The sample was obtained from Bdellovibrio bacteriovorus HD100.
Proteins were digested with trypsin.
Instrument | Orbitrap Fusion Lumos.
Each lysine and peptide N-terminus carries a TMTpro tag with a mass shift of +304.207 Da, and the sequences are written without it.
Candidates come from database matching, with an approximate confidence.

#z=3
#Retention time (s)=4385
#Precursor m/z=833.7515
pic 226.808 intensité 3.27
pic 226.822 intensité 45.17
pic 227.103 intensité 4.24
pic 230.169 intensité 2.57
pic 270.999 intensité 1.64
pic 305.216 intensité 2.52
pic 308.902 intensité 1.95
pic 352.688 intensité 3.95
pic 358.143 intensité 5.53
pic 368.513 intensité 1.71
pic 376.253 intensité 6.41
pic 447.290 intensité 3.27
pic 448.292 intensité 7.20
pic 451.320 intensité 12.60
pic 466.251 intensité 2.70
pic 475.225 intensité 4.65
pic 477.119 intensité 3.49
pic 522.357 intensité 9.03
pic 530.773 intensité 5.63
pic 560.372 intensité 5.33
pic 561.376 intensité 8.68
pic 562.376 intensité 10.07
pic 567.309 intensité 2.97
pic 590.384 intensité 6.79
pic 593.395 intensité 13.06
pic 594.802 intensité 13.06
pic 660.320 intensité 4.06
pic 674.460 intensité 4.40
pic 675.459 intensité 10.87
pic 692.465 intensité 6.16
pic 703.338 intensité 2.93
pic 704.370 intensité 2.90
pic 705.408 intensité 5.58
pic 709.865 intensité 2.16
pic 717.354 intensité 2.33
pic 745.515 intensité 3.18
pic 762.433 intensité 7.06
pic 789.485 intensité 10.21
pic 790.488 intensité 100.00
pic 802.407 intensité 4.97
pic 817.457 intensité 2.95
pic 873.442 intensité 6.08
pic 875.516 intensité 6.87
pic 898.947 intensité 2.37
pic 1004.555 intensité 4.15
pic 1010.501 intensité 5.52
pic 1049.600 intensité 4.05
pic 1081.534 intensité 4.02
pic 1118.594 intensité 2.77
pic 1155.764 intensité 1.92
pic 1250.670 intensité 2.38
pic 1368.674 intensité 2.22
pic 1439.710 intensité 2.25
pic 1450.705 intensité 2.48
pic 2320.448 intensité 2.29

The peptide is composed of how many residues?
20 amino acid residues.

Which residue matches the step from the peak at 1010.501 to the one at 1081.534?
Subtraction gives 71.033, which matches the residue mass of alanine (A) (71.037).

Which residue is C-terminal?
Residue: arginine (R).

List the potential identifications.
DFHINEAGMVAHAVLDENGR
Confidence: secure, 99%
Other contenders: nothing close

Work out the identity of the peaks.
m/z 475.225: y4+
m/z 703.338: y6+
m/z 802.407: y7+
m/z 873.442: y8+
m/z 1010.501: y9+
m/z 1081.534: y10+
m/z 1368.674: y13+
m/z 1439.710: y14+
m/z 567.309: b2+
m/z 704.370: b3+
m/z 352.688: b3++
m/z 817.457: b4+
m/z 466.251: b5++
m/z 530.773: b6++
m/z 594.802: b8++
m/z 660.320: b9++
m/z 709.865: b10++
m/z 898.947: b14++
m/z 305.216: whole tag
Further peaks fit a co-eluting peptide: ATIDGLENMNSPEMVAAK/3 at m/z 833.77, with y1+ 451.320, y2+ 522.357, b3+ 590.384, y3+ 593.395, y4+ 692.465, b4+ 705.408, b5+ 762.433, b6+ 875.516, b7+ 1004.555, y7+ 1049.600, b8+ 1118.594, y9+ 1250.670